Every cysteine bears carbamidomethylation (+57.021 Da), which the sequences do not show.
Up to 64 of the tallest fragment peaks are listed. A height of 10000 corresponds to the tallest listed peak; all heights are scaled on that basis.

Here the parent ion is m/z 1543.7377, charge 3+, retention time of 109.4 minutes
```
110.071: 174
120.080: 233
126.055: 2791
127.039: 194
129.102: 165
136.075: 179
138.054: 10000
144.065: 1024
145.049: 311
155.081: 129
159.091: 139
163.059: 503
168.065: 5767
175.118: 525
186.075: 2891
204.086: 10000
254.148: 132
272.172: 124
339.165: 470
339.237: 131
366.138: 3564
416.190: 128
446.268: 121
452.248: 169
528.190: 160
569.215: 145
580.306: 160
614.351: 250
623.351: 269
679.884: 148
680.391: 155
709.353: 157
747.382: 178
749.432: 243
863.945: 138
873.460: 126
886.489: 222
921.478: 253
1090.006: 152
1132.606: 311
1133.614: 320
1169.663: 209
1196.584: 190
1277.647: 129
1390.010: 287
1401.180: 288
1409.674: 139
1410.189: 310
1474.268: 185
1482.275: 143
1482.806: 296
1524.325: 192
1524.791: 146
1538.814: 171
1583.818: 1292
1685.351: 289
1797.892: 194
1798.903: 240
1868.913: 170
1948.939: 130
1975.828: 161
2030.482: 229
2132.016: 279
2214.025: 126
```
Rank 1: no peptide assigned

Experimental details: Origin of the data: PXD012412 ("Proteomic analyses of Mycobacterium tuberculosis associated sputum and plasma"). Organisms in this study: Mycobacterium tuberculosis and Homo sapiens. Proteomic survey of sputum and blood plasma from people with active tuberculosis, latent tuberculosis and healthy individuals, aiming to find biomarkers that distinguish infection outcomes. Sample details: extract: FASP tryptic digest. The peptides result from digestion with trypsin. The instrument in this experiment was Q Exactive; ions were fragmented by HCD.